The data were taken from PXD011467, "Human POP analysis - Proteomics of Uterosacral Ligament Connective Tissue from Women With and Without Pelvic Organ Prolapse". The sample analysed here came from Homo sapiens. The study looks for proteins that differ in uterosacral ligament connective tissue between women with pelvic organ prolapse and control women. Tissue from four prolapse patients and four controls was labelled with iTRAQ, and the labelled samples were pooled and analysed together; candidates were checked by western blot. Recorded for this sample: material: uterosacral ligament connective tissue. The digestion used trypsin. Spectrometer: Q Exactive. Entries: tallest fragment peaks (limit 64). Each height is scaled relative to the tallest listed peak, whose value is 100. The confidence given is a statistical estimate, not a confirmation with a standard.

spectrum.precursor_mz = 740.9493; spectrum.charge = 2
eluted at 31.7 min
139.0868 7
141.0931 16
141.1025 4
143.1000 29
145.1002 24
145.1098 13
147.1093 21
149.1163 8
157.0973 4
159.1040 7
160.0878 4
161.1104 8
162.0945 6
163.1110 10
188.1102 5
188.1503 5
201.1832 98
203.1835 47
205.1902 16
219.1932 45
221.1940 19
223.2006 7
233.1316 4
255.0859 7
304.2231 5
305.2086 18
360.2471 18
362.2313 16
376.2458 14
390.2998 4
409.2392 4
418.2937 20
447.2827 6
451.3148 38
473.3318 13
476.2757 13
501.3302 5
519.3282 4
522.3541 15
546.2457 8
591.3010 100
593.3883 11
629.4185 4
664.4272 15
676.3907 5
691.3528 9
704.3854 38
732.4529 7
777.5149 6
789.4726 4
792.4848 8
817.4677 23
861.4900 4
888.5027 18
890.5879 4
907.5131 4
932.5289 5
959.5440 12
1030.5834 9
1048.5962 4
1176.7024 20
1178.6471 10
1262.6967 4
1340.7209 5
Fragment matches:
* 591.3010 = b3
* 451.3148 = y1
* 704.3854 = b4
* 817.4677 = b5
* 888.5027 = b6
* 305.2086 = intact tag
* 362.2313 = b1
* 664.4272 = y4
* 522.3541 = y2
* 476.2757 = b2
* 959.5440 = b7
* 593.3883 = y3
* 1030.5834 = b8
* 777.5149 = y5
* 676.3907 = a4
* 890.5879 = y6
* 789.4726 = a5
Best match: [iTRAQ8plex]-GNDIIAAAK[iTRAQ8plex]
Posterior probability: 99%
Mods: an iTRAQ 8-plex tag on the N-terminus and an iTRAQ 8-plex tag on K9
Precursor mass error: -2.0 ppm
Intensity explained: 36%
Bond coverage: 8 of 8